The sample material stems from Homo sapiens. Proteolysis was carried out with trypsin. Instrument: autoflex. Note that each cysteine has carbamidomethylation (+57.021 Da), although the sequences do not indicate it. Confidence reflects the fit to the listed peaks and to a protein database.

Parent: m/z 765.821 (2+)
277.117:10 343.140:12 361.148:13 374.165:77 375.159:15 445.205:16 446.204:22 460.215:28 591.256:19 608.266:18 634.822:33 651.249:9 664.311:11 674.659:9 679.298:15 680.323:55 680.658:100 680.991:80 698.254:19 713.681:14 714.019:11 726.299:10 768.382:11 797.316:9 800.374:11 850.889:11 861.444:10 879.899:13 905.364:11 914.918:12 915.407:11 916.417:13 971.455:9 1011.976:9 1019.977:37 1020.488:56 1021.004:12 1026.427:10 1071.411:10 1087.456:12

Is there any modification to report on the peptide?
No, nothing to report.

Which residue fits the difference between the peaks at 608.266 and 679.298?
Gap of 71.032 observed, consistent with residue mass 71.037 for alanine (A).

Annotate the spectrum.
277.117: y3 +SGN, 374.165: y4 +P, 445.205: y5 +A, 608.266: y6 +Y, 679.298: y7 +A, 1071.411: y10 +MTC, 361.148: b3 +SSW, 460.215: b4 +V, 591.256: b5 +M, 343.140: b3-H2O, 905.364: b8-H2O

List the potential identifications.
{"SSWVMTCAYAPSGN": "confident"}

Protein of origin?
Guanine nucleotide-binding protein G(I)/G(S)/G(T) subunit beta-2 (GNB2, P62879), residues 97 to 110; the same sequence is also encoded elsewhere (other genes: 3).

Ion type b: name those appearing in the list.
b3, b4 and b5.

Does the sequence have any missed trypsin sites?
Missed sites: 0.

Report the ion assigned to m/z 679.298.
m/z 679.298, ion y7, the last 7 residues (AYAPSGN), charge 1+.